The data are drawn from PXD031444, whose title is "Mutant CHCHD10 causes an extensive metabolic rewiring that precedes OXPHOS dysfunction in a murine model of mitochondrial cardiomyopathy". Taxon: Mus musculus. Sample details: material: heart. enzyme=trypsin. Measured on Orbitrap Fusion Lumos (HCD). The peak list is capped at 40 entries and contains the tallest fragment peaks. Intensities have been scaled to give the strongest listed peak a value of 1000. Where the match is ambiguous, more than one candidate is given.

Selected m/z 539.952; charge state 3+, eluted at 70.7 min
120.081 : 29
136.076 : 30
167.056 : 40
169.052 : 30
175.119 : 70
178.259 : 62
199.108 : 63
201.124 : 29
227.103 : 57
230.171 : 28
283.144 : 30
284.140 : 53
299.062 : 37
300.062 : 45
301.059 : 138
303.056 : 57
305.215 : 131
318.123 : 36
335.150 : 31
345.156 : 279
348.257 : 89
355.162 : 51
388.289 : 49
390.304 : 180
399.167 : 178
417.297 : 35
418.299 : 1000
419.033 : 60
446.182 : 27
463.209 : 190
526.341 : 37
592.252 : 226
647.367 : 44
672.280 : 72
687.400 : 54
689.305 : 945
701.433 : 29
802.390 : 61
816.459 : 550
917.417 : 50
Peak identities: 175.119 y1 +R, 335.150 y2 +C(cam), 463.209 y3 +Q, 592.252 y4 +E, 689.305 y5 +P, 345.156 y5++, 802.390 y6 +I, 917.417 y7 +D, 418.299 b1 +(tmtpro)-L, 701.433 b3 +PW, 816.459 b4 +D, 318.123 y2-NH3, 446.182 y3-NH3, 672.280 y5-NH3, 390.304 a1, 199.108 internal PE-CO, 227.103 internal PE, 284.140 internal PW, 355.162 internal PEQ, 399.167 internal PWD, 305.215 tag ion
Sequence: (tmtpro)-LPWDIPEQC(cam)R
Estimated confidence: 99%
Modified residues: a TMTpro tag on the N-terminus and carbamidomethylation on C9
Chemical formula: C66[13C]7H113N17[15N]2O20S
Calculated mass: 1616.8306 Da
Share of listed intensity explained: 82%
Backbone bonds with an ion: 8 of 9
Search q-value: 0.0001
Neutral mass: 1616.834 Da
Residues the ladder does not order: P2-W3